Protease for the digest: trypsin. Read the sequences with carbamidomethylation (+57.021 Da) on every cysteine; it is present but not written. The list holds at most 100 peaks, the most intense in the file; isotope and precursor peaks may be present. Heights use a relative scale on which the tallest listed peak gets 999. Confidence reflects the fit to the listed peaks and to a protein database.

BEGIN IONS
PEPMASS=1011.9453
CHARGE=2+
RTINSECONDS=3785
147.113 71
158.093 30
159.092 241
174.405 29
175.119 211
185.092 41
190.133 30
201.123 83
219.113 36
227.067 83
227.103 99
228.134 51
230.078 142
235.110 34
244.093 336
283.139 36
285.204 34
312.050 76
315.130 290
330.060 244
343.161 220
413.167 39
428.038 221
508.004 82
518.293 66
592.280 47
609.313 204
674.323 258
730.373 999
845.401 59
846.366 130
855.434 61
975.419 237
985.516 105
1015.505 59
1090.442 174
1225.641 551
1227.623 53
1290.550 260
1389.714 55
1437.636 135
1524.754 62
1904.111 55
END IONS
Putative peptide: NDLGWFSLDEGDNQQER 0.99
Modified residues: none | Calculated monoisotopic mass: 2021.8715 Da | Precursor mass error: +2.2 ppm | Backbone bonds with an ion: 9 of 16
Ions assigned: 175.119 = y1 | 674.323 = y5 | 846.366 = y7 | 975.419 = y8 | 1090.442 = y9 | 1290.550 = y11 | 1437.636 = y12 | 230.078 = b2 | 343.161 = b3 | 158.093 = y1-NH3 | 159.092 = Imm-W
Apparently also in the isolation window: AFSTEVYPIGIDPDEITR/2 at m/z 1012.00, with 219.113 = b2 | 518.293 = y4 | 730.373 = y6 | 845.401 = y7 | 1015.505 = y9 | 1225.641 = y11